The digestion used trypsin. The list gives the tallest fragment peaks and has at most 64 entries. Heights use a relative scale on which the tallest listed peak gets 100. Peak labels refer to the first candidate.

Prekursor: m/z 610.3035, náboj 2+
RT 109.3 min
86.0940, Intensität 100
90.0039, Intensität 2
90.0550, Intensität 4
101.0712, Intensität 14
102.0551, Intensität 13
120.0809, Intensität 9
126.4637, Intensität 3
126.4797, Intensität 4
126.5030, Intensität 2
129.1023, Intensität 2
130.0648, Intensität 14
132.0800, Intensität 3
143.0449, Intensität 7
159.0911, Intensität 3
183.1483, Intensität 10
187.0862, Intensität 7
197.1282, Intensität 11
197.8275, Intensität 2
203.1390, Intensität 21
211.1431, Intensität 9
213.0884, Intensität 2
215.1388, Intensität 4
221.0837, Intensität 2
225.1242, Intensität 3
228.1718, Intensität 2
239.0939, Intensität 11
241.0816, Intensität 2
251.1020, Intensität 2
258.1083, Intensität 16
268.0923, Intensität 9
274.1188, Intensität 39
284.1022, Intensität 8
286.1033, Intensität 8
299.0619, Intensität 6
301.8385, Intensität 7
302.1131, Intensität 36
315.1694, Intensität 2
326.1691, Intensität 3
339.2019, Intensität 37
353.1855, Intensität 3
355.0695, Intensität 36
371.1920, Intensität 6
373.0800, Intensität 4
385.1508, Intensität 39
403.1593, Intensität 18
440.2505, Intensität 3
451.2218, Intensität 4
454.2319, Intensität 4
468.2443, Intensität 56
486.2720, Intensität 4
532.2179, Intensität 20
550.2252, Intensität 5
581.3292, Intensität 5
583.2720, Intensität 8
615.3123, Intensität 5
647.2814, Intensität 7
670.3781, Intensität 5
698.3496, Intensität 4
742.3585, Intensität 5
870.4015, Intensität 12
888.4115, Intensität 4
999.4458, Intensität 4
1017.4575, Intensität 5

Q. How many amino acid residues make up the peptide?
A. Residues: 10.

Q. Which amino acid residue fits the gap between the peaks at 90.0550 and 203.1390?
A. It works out to 113.0840, which fits leucine or isoleucine (L/I) (residue mass 113.0841).

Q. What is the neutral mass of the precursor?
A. Computed: 1218.592 Da. Method: (m/z − 1.00728) × 2.

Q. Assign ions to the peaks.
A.
immonium L/I 86.0940
y1 90.0550
immonium Q 101.0712
immonium E 102.0551
immonium F 120.0809
immonium W 159.0911
int. PL-CO 183.1483
y2 203.1390
int. PL 211.1431
int. QE 258.1083
a2 274.1188
b2-H2O 284.1022
b2 302.1131
int. PLQ 339.2019
int. LQE 371.1920
b3-H2O 385.1508
b3 403.1593
int. PLQE 468.2443
int. FPLQ 486.2720
b4-H2O 532.2179
b4 550.2252
int. PLQEI 581.3292
b5 647.2814
y6 670.3781
b6-H2O 742.3585
b7-H2O 870.4015
b7 888.4115
b8-H2O 999.4458
b8 1017.4575

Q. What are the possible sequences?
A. DWTFPLQEIA
Confidence: near certain